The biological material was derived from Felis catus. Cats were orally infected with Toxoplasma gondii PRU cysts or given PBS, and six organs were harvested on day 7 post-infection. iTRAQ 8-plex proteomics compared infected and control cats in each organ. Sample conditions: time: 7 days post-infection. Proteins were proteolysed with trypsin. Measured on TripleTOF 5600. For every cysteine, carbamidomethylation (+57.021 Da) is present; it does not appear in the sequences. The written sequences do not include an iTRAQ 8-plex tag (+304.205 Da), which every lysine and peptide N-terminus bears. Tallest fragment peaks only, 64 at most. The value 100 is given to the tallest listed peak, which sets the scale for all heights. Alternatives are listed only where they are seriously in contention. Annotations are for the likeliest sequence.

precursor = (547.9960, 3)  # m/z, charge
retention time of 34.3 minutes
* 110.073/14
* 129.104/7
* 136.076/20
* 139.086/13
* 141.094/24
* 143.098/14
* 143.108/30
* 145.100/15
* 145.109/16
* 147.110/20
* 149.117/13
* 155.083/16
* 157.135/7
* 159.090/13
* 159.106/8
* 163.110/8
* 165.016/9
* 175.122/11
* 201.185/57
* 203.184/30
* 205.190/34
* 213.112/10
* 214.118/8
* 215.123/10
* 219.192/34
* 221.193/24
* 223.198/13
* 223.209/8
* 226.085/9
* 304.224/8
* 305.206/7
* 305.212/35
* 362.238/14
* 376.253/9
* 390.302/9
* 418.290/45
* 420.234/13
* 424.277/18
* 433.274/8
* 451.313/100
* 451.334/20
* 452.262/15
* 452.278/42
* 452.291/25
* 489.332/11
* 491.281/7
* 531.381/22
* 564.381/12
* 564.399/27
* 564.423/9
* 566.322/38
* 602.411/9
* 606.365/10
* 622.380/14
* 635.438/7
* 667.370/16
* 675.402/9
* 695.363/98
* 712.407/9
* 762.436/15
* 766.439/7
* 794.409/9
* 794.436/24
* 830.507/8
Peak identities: y1 +K = 451.313; y2 +L = 564.399; y3 +A = 635.438; b1 +F = 452.278; b2 +N = 566.322; b3 +E = 695.363; b4 +V = 794.436; a1 = 424.277; a3 = 667.370; a4 = 766.439; intact tag = 305.212
Proposed sequence: FNEVVNALK
Reliability: 99%
Chemical formula: C61[13C]14H124N18[15N]2O20
Calculated mass: 1640.9711 Da
Error: -3.0 ppm
Cleavages seen: 7 of 8
From protein: Unconventional myosin-VI (MYO6, A0ABI7XDY8)
Protein's organism: Felis catus
Precursor neutral mass: 1640.966 Da